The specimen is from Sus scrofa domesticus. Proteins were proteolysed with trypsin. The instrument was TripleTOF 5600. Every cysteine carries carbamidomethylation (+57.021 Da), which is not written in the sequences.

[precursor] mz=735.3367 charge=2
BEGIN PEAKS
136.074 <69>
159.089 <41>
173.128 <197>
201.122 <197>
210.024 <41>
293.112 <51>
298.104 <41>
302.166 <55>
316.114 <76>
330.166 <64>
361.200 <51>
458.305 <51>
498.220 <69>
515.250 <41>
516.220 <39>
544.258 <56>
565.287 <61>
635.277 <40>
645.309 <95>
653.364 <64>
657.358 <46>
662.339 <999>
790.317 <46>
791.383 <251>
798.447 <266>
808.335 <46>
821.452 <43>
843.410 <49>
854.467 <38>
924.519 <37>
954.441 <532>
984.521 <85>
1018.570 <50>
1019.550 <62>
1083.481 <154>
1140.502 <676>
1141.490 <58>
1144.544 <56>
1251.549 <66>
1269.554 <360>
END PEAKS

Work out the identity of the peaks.
662.339  y5
1140.502  y9
954.441  y7
1269.554  y10
791.383  y6
173.128  a2
201.122  b2
1083.481  y8
645.309  y5-17
316.114  internal EGE
136.074  imm. Y
498.220  b5-18
1251.549  y10-18
330.166  b3
565.287  y4
302.166  a3
361.200  y2
293.112  internal EY
790.317  b7-18
808.335  b7
298.104  internal EGE-18
159.089  imm. W
635.277  y10(2+)
516.220  b5

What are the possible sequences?
SLEGEYEPGFWR
Certainty: 99%

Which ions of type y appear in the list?
y2, y4, y5, y6, y7, y8, y9 and y10.

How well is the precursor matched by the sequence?
Calculated m/z: 735.3384; error: -2.3 ppm.